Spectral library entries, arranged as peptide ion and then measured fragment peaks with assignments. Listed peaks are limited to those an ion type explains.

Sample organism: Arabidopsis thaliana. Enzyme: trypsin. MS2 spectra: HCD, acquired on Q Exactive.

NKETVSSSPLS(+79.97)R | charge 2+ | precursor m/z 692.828
175.119 2 y1
225.135 2 b2-H2O
226.118 9 b2-NH3
243.145 11 b2
354.177 4 b3-H2O
355.159 2 b3-NH3
372.188 10 b3
454.277 4 y4-H3PO4
455.225 1 b4-H2O
473.235 4 b4
541.308 3 y5-H3PO4
552.254 2 y4
554.293 3 b5-H2O
555.282 1 b5-NH3
572.304 6 b5
586.817 5 y11-H3PO4++
628.341 5 y6-H3PO4
639.285 2 y5
643.838 100 prec-H3PO4++
659.336 2 b6
683.822 4 prec-H2O++
684.319 5 prec-NH3++
715.373 18 y7-H3PO4
726.318 2 y6
746.370 1 b7
813.350 6 y7
814.440 8 y8-H3PO4
833.399 2 b8
912.420 2 y8
915.489 20 y9-H3PO4
1013.466 4 y9
1044.532 22 y10-H3PO4
1124.498 2 y10-H2O
1142.509 3 y10
Posterior probability: 98%

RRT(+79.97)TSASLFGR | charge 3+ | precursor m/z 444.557
157.109 3 b2++
158.093 2 y1-NH3
175.119 4 y1
198.627 12 b3-H3PO4++
215.114 1 y2-NH3
232.140 3 y2
247.615 22 b3++
249.151 3 b4-H3PO4++
292.667 2 b5-H3PO4++
298.139 3 b4++
328.185 1 b6-H3PO4++
332.650 8 b5-H2O++
341.655 4 b5++
362.183 1 y3-NH3
368.169 6 b6-H2O++
371.702 1 b7-H3PO4++
377.175 3 b6++
379.209 11 y3
411.685 5 b7-H2O++
411.899 100 prec-H3PO4+++
420.690 3 b7++
428.243 1 b8-H3PO4++
438.554 17 prec-H2O+++
468.226 2 b8-H2O++
477.234 1 b8++
492.293 6 y4
579.325 15 y5
650.362 11 y6
737.396 4 y7
838.441 11 y8
Posterior probability: 98%